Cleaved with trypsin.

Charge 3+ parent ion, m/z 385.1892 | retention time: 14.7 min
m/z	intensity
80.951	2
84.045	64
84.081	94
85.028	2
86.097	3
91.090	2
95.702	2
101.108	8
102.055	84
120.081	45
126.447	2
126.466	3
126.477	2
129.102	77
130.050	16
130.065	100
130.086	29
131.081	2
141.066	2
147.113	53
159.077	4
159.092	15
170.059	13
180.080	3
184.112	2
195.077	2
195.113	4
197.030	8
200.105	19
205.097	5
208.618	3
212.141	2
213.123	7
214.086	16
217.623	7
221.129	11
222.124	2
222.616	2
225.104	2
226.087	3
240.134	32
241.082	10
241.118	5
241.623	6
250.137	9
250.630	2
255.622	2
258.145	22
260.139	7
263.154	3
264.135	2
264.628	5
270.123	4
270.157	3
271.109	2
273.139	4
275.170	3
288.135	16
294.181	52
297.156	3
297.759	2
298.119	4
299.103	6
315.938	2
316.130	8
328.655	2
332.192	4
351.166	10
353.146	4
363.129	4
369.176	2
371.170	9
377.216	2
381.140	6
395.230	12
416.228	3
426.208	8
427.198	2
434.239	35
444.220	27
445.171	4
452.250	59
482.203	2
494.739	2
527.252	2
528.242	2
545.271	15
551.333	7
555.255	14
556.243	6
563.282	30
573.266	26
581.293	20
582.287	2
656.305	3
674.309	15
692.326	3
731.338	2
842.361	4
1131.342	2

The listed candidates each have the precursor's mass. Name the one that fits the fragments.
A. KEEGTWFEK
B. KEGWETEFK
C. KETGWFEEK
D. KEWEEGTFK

D, KEWEEGTFK.

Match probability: 0.99
Matched peaks:
84.05	imm(E-H2O)
84.08	imm(K-NH3)
101.11	a1
102.06	imm(E)
120.08	imm(F)
129.10	y1-H2O
130.09	y1-NH3
131.08	internal GT-CO
141.07	internal GT-H2O
147.11	y1
159.08	internal GT
159.09	imm(W)
217.62	y4-H2O(2+)
222.62	b3(2+)
240.13	b2-H2O
241.12	b2-NH3
258.15	b2
288.14	internal EW-CO
294.18	y2
298.12	internal EW-H2O
316.13	internal EW
377.22	y3-H2O
395.23	y3
416.23	a3
427.20	b3-NH3
434.24	y4-H2O
444.22	b3
445.17	internal EWE
452.25	y4
545.27	a4
555.26	b4-H2O
556.24	b4-NH3
563.28	y5-H2O
573.27	b4
581.29	y5
692.33	y6-H2O
842.36	b7-H2O